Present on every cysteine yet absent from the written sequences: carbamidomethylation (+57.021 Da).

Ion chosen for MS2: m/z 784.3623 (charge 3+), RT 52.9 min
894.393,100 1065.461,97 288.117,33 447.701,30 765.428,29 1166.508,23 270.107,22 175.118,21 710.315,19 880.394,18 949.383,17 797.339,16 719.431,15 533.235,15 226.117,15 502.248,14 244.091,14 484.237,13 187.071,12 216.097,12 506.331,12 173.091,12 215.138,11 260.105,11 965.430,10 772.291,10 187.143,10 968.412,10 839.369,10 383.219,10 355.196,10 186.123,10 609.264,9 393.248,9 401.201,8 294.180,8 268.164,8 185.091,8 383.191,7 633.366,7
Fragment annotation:
y1: 175.12
y5: 609.26
y6: 710.32
y7: 797.34
y8: 894.39
y8++: 447.70
y9: 965.43
b2: 173.09
b4: 401.20
b3-H2O: 268.16
b4-H2O: 383.19
internal GEG: 244.09
Matches:
* ATLDEVKEEGEGGAAPSTSTMDR, probability 0.90
Modifications: none | Chemical formula: C94H155N27O41S | Monoisotopic mass: 2350.0594 Da | Mass error: +2.4 ppm | Intensity explained: 35% | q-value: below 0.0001 | From protein: RAS protein activator like 3 (rasal3, A0A671TG21) | Protein's organism: Sparus aurata | Observed mass: 2350.065 Da

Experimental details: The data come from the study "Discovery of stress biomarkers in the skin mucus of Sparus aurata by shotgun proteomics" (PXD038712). The sample was taken from Sparus aurata. Experimental condition: material: skin mucus; treatment: hypoxia. Digest: trypsin. Acquired on Q Exactive.